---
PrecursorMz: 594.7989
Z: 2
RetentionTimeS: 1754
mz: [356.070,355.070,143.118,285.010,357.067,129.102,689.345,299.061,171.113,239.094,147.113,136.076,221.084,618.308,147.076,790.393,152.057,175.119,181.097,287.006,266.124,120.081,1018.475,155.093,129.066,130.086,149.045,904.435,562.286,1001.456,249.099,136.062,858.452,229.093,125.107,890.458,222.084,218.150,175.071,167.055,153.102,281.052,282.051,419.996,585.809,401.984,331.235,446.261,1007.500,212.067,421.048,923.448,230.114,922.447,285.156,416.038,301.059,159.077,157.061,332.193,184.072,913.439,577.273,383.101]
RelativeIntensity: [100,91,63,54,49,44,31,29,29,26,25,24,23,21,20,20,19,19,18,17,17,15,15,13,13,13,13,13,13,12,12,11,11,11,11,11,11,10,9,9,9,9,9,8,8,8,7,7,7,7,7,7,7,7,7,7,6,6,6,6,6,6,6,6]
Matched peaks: 129.10 is y1-H2O; 130.09 is y1-NH3; 143.12 is a2; 147.11 is y1; 153.10 is b2-H2O; 171.11 is b2; 218.15 is y2; 230.11 is internal TAG; 285.16 is b3; 331.24 is y3; 446.26 is y4; 618.31 is y6; 689.35 is y7; 790.39 is y8; 904.44 is y9; 1001.46 is y10-NH3; 1018.48 is y10
Putative peptide: AVNNTAGDDLAK (99%)
Precursor error: +4.2 ppm
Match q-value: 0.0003
Protein: Serine/threonine-protein kinase mTOR (MTOR, P42345)
Position in protein: 2290-2301
Protein's organism: Homo sapiens
Neutral mass: 1187.583 Da
Peptide ends: one end was not made by the enzyme

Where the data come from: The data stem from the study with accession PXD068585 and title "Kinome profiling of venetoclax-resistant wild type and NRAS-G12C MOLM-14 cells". The origin of the sample is Homo sapiens. Conditions of this sample: strain: MOLM-14; material: cells; genotype: NRAS G12C; extract: multiplexed kinase inhibitor bead enrichment. Peptides were produced with trypsin as the protease. Instrument = Q Exactive HF; fragmentation = HCD.